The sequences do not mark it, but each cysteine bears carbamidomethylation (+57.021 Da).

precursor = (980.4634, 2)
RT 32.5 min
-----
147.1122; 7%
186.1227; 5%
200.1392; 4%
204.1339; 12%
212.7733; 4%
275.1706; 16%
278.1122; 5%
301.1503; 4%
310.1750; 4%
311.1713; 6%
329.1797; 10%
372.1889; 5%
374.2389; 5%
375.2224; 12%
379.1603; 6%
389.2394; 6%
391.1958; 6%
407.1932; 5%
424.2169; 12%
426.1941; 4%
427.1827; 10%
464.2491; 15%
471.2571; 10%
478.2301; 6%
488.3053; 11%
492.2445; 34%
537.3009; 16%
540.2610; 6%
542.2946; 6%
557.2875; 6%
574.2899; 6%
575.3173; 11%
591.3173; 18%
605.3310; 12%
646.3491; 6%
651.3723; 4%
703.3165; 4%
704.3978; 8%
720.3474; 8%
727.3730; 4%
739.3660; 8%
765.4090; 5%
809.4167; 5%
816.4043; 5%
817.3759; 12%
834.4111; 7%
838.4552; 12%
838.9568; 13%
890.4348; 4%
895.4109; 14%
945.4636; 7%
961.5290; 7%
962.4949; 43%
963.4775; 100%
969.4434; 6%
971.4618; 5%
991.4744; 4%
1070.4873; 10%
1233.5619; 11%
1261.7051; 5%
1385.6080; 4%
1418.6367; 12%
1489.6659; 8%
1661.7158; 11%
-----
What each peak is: y1+ +K = 147.11, y2+ +G = 204.13, y3+ +A = 275.17, y4+ +V = 374.24, y6+ +SN = 575.32, y7+ +A = 646.35, y8+ +Y = 809.42, y9+ +C = 969.44, y10+ +T = 1070.49, y11+ +Y = 1233.56, y13+ +GQ = 1418.64, y14+ +A = 1489.67, y16+ +GD = 1661.72, y17++ +K = 895.41, b5+ = 471.26, b6+ +A = 542.29, b8+ +GQ = 727.37, b9+ +Y = 890.43, b10+ +T = 991.47, b13+ +CYA = 1385.61, y2-H2O+ = 186.12, p-H2O++ = 971.46, int(KGD) = 301.15, int(AKGD) = 372.19
Assignment: VAKGDAGQYTCYASNVAGK
Confidence: 99%
Modifications: only the fixed ones | Chemical formula: C83H130N24O29S | Calculated mass: 1958.9156 Da | Matched intensity: 28% | Bond coverage: 14 of 18 | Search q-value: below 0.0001 | Taxon: Mus musculus | Measured neutral mass: 1958.912 Da | Stretches of unproven order: V1-A2, G4-D5, G7-Q8, S14-N15

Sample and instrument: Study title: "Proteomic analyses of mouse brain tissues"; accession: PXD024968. Species of origin: Mus musculus. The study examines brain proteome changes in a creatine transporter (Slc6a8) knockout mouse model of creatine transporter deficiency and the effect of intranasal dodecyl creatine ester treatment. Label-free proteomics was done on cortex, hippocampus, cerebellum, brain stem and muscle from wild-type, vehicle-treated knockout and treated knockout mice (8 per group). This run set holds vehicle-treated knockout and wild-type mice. Digestion was done with trypsin. Peptides were fragmented with HCD and the spectra were recorded on Q Exactive HF.